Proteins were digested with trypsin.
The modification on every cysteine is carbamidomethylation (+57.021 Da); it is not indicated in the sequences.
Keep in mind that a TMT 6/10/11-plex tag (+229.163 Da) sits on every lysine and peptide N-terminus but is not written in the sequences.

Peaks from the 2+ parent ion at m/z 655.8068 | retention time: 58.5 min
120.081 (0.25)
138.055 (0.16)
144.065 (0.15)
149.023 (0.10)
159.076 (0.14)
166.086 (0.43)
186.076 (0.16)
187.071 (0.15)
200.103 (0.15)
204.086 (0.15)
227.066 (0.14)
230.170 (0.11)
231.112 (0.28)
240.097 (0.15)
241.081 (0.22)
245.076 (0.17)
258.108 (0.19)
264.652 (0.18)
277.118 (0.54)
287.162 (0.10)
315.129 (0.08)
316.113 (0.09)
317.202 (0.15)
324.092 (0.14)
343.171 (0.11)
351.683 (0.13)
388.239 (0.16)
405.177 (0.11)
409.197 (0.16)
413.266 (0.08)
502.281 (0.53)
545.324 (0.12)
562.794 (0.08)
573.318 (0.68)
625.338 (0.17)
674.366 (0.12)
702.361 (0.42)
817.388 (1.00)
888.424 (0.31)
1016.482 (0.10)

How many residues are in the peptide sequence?
10 residues long.

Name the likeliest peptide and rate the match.
SANAEDAQEF
How sure: 0.99

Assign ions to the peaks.
immonium F at 120.081 | DA-CO internal at 159.076 | y1 at 166.086 | DA internal at 187.071 | AQ internal at 200.103 | ED-H2O internal at 227.066 | cleaved tag at 230.170 | QE-H2O internal at 240.097 | ED internal at 245.076 | QE internal at 258.108 | y2-H2O at 277.118 | NAE internal at 315.129 | AED internal at 316.113 | b1 at 317.202 | b2 at 388.239 | y3-H2O at 405.177 | b3 at 502.281 | a4 at 545.324 | b4 at 573.318 | a5 at 674.366 | b5 at 702.361 | b6 at 817.388 | b7 at 888.424 | b8 at 1016.482

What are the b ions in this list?
b1, b2, b3, b4, b5, b6, b7 and b8.

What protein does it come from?
Protein S100-A14 (S100A14, Q9HCY8), residues 6 to 15.